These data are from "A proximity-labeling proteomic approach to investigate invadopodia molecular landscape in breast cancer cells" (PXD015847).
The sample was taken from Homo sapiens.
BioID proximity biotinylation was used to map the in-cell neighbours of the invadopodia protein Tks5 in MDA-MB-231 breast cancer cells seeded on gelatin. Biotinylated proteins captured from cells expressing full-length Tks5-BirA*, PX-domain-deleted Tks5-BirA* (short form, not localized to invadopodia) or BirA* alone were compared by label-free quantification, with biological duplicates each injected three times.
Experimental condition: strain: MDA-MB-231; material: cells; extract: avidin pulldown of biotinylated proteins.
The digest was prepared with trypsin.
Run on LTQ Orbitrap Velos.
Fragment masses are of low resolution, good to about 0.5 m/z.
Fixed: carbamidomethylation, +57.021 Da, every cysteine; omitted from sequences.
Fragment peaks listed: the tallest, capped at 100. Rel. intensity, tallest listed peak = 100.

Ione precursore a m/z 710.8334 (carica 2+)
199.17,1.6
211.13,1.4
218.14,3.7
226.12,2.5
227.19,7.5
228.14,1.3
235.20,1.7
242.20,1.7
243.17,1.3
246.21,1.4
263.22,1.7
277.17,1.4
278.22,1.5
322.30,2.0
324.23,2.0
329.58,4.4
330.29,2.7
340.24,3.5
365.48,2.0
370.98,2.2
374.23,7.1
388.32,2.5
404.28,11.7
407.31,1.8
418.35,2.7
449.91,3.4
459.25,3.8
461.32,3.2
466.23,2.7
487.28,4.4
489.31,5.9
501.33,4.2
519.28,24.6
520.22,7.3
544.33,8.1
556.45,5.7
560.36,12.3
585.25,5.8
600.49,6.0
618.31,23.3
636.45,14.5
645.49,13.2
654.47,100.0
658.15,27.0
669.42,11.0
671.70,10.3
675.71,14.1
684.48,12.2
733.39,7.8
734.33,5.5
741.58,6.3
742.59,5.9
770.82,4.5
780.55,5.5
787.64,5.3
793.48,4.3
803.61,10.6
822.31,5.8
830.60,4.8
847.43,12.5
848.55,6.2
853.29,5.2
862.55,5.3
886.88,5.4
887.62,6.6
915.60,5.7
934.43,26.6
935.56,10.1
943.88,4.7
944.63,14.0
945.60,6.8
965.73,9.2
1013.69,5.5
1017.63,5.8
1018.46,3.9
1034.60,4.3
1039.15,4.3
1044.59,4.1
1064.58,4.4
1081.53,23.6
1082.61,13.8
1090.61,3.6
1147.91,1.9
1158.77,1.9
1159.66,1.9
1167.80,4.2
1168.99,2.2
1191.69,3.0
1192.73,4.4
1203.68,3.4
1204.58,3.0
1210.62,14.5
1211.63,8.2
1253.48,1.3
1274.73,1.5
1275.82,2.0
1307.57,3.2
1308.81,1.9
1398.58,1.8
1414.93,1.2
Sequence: IPEFSNDVN[Deamidated]GEAK
Match confidence: 99%
Other contenders: -
Modifications: deamidation on N9 | Molecular formula: C61H93N15O24 | Calculated monoisotopic mass: 1419.6518 Da | Mass error: +0.3 ppm | Explained intensity: 49% | Bond coverage: 10 of 12 | Protein: BEN domain-containing protein 7 (BEND7, Q8N7W2) | Order not fixed by the main ion series: G10-E11, A12-K13
Interpreted peaks: 218.14 -> y2; 404.28 -> y4; 519.28 -> y5; 618.31 -> y6; 733.39 -> y7; 847.43 -> y8; 934.43 -> y9; 1081.53 -> y10; 1210.62 -> y11; 1307.57 -> y12; 654.47 -> y12 2+; 340.24 -> b3; 487.28 -> b4; 1017.63 -> b9; 1203.68 -> b11; 330.29 -> y3-NH3; 501.33 -> y5-H2O; 1064.58 -> y10-NH3; 645.49 -> y12-H2O 2+; 556.45 -> b5-H2O; 520.22 -> y5 M+1; 848.55 -> y8 M+1; 935.56 -> y9 M+1; 1018.46 -> b9 M+1; 1082.61 -> y10 M+1; 1204.58 -> b11 M+1; 1211.63 -> y11 M+1